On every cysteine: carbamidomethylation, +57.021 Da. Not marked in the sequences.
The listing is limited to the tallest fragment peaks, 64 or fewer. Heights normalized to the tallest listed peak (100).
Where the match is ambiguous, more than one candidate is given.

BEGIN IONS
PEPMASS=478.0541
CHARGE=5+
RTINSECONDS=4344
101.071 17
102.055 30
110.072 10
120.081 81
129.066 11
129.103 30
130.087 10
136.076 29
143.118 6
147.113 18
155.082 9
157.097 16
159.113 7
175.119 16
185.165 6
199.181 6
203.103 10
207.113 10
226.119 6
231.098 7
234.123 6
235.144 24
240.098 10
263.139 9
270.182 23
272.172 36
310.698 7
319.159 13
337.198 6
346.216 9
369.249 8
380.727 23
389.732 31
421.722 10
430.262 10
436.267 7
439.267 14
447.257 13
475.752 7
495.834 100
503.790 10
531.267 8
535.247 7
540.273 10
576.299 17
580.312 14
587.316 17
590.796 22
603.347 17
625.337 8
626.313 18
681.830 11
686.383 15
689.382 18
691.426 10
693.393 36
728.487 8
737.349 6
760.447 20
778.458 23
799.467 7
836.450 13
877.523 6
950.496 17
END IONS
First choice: KAHVLAASVEQATENFLEKGDK picked at isotope +1 - strong
Modified residues: none
Calculated mass: 2384.2336 Da
Explained intensity: 53%
Bond coverage: 17 of 21
Source protein: Catenin alpha-1 (CTNNA1, P35221)
Species: Homo sapiens
Assignments: imm Q 101.071 | imm E 102.055 | imm H 110.072 | imm F 120.081 | y_1-H2O 129.103 | y_1-NH3 130.087 | y_1 147.113 | int(TE-CO) 203.103 | int(TE) 231.098 | b_6^2 310.698 | y_3 319.159 | b_3 337.198 | b_7^2 346.216 | b_8-H2O^2 380.727 | b_8^2 389.732 | b_9-H2O^2 430.262 | b_4 436.267 | b_9^2 439.267 | y_4 447.257 | y_8^2 475.752 | b_10^2 503.790 | y_9-H2O^2 531.267 | y_9^2 540.273 | y_5 576.299 | y_10^2 590.796 | y_11^2 626.313 | y_12-NH3^2 681.830 | y_6 689.382 | b_7 691.426 | b_8-H2O 760.447 | b_8 778.458 | y_7 836.450 | b_9 877.523 | y_8 950.496

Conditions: The sample was sourced from Homo sapiens. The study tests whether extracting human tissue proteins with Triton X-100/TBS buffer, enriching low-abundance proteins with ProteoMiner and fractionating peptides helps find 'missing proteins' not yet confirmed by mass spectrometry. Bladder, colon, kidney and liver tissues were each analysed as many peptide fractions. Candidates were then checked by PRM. Recorded for this sample: material: kidney tissue; method: LC-MS/MS, Q Exactive HF. Cleavage enzyme: trypsin. These are HCD spectra.